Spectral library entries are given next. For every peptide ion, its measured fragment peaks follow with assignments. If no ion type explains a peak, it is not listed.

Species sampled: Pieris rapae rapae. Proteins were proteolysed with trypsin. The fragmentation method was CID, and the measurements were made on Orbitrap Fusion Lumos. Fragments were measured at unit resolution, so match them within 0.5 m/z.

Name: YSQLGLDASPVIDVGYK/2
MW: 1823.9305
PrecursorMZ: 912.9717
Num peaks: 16
466.10 12 y4
581.11 13 y5
644.26 14 b6-H2O
662.27 14 b6
777.42 23 b7
848.36 23 b8
890.41 61 y8
891.41 14 y8 M+1
977.41 41 y9
978.32 24 y9 M+1
1048.62 38 y10
1163.50 100 y11
1164.46 44 y11 M+1
1276.57 19 y12
1333.60 70 y13
1334.58 44 y13 M+1
Match confidence: 0.99

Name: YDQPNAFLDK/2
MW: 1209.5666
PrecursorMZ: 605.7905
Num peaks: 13
262.11 15 y2
278.92 11 b2
379.03 10 a3
407.13 21 b3
457.87 31 y8-H2O^2+
466.71 15 y8^2+
522.17 11 y4
524.36 15 y9^2+
596.91 100 p-H2O^2+
804.34 79 y7
805.32 33 y7 M+1
932.36 15 y8 or b8-NH3
949.35 9 b8
Match confidence: 0.98

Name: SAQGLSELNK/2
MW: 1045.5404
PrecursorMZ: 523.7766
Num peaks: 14
261.07 12 y2
343.96 12 b4
374.15 9 y3
439.09 12 b5-H2O
444.64 69 y8^2+
457.13 32 b5
502.92 33 y4
514.92 100 p-H2O^2+
590.21 46 y5
591.20 12 y5 M+1
703.25 8 y6
760.28 49 y7
761.27 20 y7 M+1
888.35 11 y8
Match confidence: 0.99